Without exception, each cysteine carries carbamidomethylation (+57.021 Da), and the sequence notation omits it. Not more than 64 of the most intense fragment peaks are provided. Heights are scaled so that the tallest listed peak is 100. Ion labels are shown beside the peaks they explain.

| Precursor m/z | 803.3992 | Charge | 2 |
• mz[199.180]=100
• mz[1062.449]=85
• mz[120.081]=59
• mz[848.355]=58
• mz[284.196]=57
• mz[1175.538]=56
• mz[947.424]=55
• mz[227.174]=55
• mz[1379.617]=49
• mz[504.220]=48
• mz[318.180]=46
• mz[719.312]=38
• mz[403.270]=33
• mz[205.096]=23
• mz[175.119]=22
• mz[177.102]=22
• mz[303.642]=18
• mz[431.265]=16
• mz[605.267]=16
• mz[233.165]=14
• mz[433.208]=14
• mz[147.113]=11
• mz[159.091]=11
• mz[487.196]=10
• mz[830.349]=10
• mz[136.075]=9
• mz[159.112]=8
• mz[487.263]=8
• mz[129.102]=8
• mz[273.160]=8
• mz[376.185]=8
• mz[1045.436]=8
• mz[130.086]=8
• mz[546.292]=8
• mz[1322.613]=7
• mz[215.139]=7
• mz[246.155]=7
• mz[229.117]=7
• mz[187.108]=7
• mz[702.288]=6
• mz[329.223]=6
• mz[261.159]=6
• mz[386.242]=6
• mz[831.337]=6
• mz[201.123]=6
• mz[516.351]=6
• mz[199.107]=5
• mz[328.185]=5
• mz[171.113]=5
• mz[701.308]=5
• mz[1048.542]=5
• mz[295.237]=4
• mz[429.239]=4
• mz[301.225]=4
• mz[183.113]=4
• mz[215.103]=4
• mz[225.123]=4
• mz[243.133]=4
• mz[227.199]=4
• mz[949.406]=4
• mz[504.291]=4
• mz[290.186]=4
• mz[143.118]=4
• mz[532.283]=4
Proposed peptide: not identified

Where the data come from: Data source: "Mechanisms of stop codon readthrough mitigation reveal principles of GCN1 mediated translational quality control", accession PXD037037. The study's record names Caenorhabditis elegans and Homo sapiens. Protein cleavage by trypsin. The spectra come from Q Exactive HF, and fragmentation was by HCD.